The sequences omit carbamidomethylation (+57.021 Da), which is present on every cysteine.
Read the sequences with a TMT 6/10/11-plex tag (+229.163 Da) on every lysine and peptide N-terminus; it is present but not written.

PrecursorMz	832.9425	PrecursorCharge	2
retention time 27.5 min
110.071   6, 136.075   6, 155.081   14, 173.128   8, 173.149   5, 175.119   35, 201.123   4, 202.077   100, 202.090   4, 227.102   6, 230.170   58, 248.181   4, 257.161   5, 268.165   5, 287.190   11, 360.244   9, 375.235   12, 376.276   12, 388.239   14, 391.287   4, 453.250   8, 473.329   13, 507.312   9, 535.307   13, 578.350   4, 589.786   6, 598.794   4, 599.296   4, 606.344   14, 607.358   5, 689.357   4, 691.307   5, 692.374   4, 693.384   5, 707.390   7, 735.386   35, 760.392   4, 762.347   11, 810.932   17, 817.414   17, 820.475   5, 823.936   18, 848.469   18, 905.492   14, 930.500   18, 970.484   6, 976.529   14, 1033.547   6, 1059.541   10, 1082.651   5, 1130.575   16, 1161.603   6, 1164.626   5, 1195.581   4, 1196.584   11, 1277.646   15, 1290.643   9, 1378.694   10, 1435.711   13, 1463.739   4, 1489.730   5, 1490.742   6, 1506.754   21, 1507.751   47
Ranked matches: {"GTFAEIGAGQETVR": "99%"}
PTMs: only the fixed ones
Intensity explained: 53%
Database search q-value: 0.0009
Interpreted peaks: TV-CO internal (173.128); y1 (175.119); TV internal (201.123); tag ion (230.170); y2-NH3 (257.161); b1 (287.190); a2 (360.244); y3 (375.235); b2 (388.239); a3 (507.312); b3 (535.307); a4 (578.350); b4 (606.344); y6 (689.357); a5 (707.390); b5 (735.386); y7 (760.392); y8 (817.414); a6 (820.475); precursor-H2O²⁺ (823.936); b6 (848.469); b7 (905.492); y9 (930.500); b8 (976.529); b9 (1033.547); y10 (1059.541); y11 (1130.575); b10 (1161.603); y12 (1277.646); b11 (1290.643); y13 (1378.694)

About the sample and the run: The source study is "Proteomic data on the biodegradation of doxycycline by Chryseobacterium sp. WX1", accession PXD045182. This sample is of Chryseobacterium sp. P567 origin. Sample conditions: strain: WX1; material: cells; time: 24 h; medium: doxycycline degradation medium. Enzyme: trypsin. Mass spectrometer: Orbitrap Exploris 480. Fragmentation method: HCD.